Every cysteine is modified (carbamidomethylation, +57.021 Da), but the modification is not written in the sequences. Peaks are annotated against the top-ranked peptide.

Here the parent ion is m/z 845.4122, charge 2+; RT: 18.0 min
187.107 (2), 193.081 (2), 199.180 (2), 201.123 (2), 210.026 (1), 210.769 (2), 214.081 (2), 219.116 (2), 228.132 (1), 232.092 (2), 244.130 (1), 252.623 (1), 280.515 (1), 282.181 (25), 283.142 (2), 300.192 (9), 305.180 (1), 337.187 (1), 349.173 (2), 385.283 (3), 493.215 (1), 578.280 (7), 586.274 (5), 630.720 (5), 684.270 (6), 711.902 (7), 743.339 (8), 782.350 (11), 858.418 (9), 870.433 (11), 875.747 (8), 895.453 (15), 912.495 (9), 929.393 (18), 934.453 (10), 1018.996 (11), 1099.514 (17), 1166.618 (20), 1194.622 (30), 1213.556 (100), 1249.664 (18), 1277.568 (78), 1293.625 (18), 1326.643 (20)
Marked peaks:
  187.107 b2
  193.081 y2
  232.092 y3-H2O
  244.130 VGS internal
  282.181 b3-H2O
  283.142 PNA internal
  300.192 b3
  349.173 y4
  895.453 b8-NH3
  912.495 b8
  934.453 y9
  1099.514 y11-CH4SO
  1194.622 b11
  1213.556 y12-CH4SO
  1277.568 y12
  1326.643 y13-CH4SO
ID: VSLINNDRPNAM(ox)VGSS
Conf.: almost certain
Next best: n/a
PTMs: oxidation on M12 | Calculated monoisotopic mass: 1688.8152 Da | Explained intensity: 64% | Bonds covered: 8 of 15 | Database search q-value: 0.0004 | Protein: amidophosphoribosyltransferase (CHLRE_05g234638v5, A0A2K3DSL4) | Position in protein: 583-598 | Protein's organism: Chlamydomonas reinhardtii | Observed mass: 1688.810 Da

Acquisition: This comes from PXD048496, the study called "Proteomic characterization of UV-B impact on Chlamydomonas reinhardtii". The sample originates from Chlamydomonas reinhardtii. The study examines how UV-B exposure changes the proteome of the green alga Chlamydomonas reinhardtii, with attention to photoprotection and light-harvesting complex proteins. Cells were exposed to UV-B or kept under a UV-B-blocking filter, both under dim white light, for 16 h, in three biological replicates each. Sample details: material: cells, membrane-enriched pellet; treatment: UV-B; time: 16 h; medium: High Salt Medium. Protein cleavage by trypsin. Spectrometer: Q Exactive HF.